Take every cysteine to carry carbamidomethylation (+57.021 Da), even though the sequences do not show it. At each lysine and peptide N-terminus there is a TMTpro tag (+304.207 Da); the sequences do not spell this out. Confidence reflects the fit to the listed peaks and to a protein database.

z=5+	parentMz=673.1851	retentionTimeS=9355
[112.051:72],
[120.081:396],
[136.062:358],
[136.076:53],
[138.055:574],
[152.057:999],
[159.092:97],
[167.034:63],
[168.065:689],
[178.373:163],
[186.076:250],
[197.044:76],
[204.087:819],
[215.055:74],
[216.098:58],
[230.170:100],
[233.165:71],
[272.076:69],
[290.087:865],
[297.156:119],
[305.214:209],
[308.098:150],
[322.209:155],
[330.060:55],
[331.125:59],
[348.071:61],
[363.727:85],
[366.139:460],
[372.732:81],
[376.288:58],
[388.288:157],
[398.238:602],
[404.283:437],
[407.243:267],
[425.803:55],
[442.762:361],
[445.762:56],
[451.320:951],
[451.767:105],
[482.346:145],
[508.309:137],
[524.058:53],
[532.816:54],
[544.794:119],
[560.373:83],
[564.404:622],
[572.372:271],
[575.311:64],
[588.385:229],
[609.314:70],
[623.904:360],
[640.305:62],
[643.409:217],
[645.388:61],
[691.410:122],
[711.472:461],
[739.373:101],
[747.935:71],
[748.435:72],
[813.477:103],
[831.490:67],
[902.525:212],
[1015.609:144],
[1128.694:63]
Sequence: VPAATSAIITNDGIGINPAQTAGNVFLK
Confidence in the match: 0.90
Theoretical neutral mass: 3360.8902 Da | Error: -0.3 ppm | Bond coverage: 10 of 27 | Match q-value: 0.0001 | Source protein: Ubiquitin-fold modifier 1 (Ufm1, P61961) | Protein positions: 42-69 | Neutral mass: 3360.889 Da | Residues the ladder does not order: P2-A3, T5-S6, T10-V25
Interpreted peaks: 451.320 -> y1 | 564.404 -> y2 | 398.238 -> IGIN internal | 711.472 -> y3 | 404.283 -> b1 | 120.081 -> immonium F | 572.372 -> b3 | 643.409 -> b4 | 902.525 -> b7 | 305.214 -> cleaved tag | 1015.609 -> b8 | 297.156 -> PAQ internal | 813.477 -> b6-H2O | 831.490 -> b6 | 1128.694 -> b9 | 331.125 -> TND internal | 376.288 -> a1

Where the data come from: organism=Mus musculus. Recorded for this sample: material: pancreas tissue; extract: phosphopeptide enrichment (Fe-NTA). Protein digestion was performed with trypsin. Spectra from Orbitrap Fusion Lumos, fragmentation method HCD.